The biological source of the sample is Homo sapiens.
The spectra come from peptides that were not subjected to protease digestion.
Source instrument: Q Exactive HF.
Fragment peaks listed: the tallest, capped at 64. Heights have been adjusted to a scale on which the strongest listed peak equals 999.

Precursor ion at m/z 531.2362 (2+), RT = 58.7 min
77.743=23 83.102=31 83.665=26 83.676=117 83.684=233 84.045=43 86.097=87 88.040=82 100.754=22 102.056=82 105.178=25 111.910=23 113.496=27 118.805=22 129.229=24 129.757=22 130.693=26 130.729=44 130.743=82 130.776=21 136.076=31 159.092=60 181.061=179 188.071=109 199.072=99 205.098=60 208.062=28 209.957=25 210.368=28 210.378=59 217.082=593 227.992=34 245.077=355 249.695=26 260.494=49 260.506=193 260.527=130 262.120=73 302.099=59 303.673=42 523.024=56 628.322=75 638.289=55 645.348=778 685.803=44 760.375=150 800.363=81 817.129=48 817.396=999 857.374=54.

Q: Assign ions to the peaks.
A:
84.045 imm(E-H2O)
86.097 imm(L/I)
88.040 a(1)
102.056 imm(E)
159.092 imm(W)
205.098 y(1)
217.082 a(2)
245.077 b(2)
262.120 y(2)
302.099 b(3)
628.322 y(5)-NH3
645.348 y(5)
760.375 y(6)
817.396 y(7)
857.374 b(8)

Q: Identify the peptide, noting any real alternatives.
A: DEGDLRNGW, 99%

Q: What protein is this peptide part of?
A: Pleckstrin homology domain-containing family F member 2 (PLEKHF2, Q9H8W4), residues 92 to 100.

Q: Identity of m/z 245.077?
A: The annotation at m/z 245.077 is b(2), which stands for the first 2 residues (DE), charge 1+.

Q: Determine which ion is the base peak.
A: m/z: 817.396 | Ion: y(7) | Description: the last 7 residues (GDLRNGW), charge 1+